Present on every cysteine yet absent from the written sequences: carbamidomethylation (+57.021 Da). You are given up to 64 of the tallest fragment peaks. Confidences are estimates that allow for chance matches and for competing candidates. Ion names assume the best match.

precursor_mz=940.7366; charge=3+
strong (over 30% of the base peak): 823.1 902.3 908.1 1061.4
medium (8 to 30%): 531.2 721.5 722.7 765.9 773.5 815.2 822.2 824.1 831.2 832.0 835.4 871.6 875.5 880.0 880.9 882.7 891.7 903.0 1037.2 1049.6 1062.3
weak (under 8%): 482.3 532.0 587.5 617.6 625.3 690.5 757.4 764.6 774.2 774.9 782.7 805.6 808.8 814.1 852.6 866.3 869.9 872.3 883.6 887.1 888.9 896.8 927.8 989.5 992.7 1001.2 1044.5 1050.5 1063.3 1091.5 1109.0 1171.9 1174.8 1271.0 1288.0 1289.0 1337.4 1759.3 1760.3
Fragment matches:
y6 721.5
y7 +N 835.4
y9 +PE 1061.4
y9^2+ 531.2
y24^3+ 903.0
y9-NH3 1044.5
b7-H2O 625.3
b16-H3PO4^2+ 774.9
b17-H3PO4^2+ 831.2
b18-H3PO4^2+ 880.0
b16-H2O^2+ or b16-NH3^2+ 815.2
y15-H3PO4^2+ or b17-H2O^2+ 871.6
p-H3PO4^3+ 908.1
y9 iso1 1062.3
Peptide call: GGNNRGSPGALS[Phospho]S[Phospho]DSELPENPYSQVK - 35% / GGNNRGSPGALS[Phospho]SDS[Phospho]ELPENPYSQVK - 25% / GGNNRGSPGALSS[Phospho]DS[Phospho]ELPENPYSQVK - 25% / something unlisted - 15%
The peaks do not settle the modification site.
Taxon: Mus musculus
Precursor neutral mass: 2819.188 Da

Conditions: The sample was obtained from Mus musculus. Conditions of this sample: run type: fraction series; material: testis; extract: phosphopeptides, SCX-IMAC enrichment; fraction: 5. Digested with trypsin. Acquisition details: instrument LTQ Orbitrap, fragmentation CID. Fragment m/z values are accurate only to about 0.5.